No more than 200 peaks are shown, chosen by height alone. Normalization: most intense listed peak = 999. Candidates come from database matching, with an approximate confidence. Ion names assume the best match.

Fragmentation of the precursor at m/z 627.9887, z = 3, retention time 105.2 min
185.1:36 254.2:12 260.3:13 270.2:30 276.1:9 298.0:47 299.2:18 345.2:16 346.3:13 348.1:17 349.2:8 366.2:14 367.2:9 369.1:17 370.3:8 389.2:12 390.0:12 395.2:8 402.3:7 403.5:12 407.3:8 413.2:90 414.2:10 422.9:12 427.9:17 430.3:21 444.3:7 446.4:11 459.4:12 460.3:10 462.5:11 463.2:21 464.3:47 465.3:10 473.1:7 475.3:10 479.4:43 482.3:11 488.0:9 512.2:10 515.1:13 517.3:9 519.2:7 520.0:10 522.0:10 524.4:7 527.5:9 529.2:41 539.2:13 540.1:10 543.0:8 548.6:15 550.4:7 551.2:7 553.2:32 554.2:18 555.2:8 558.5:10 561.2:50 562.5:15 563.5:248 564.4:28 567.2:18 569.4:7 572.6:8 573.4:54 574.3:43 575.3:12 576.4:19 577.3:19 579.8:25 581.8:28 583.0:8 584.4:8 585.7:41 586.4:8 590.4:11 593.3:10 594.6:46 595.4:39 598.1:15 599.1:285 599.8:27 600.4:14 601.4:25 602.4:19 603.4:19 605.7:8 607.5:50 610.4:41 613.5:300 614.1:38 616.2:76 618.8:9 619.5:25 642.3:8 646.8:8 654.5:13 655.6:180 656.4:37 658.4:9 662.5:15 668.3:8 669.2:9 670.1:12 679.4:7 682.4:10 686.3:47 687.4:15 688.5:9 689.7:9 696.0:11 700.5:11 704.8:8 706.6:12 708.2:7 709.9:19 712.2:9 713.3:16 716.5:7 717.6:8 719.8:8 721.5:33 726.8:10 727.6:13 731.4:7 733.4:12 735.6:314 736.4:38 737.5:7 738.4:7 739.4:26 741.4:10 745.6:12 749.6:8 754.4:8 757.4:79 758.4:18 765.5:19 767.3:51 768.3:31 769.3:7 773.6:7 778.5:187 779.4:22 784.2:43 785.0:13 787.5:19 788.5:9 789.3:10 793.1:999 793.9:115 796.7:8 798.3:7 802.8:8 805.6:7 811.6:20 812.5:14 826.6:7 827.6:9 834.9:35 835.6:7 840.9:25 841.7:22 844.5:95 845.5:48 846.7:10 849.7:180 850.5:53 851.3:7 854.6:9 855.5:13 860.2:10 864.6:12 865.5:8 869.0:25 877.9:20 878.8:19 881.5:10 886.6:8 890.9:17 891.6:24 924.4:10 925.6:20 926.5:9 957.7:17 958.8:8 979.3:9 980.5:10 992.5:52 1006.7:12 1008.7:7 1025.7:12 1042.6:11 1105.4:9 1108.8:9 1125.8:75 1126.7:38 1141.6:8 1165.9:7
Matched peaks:
  793.1 y15++
  735.6 y14++
  599.1 y12++
  563.5 y11++
  655.6 y13++
  849.7 y16++
  844.5 y8
  413.2 b4
  757.4 b7
  1125.8 y11
  573.4 b5
  845.5 y8 iso1
  686.3 b6
  464.3 y4
  479.4 y9++
  1126.7 y11 iso1
  185.1 b2
  270.2 a3
  739.4 b7-H2O
  601.4 y5
  463.2 b9++
  925.6 b9
  758.4 b7 iso1
  687.4 b6 iso1
  414.2 b4 iso1
  465.3 y4 iso1
  926.5 b9 iso1
Sequences that fit:
  [+26.0157]-TGIDC[+57.0215]LAPALGSVHGPYK	strong
Monoisotopic mass: 1880.9455 Da
Precursor mass error: -0.6 ppm
Bonds covered: 10 of 17
Organism: Bacillus subtilis
Neutral mass: 1880.944 Da
Residues the ladder does not order: T1-G2, P8-A9, G11-V13, G15-K18

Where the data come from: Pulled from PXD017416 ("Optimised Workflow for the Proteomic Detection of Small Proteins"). This sample is of Bacillus subtilis subsp. subtilis str. 168 origin. The sample was digested using trypsin. Precursor fragmentation: CID. Fragment tolerance: 0.5 m/z.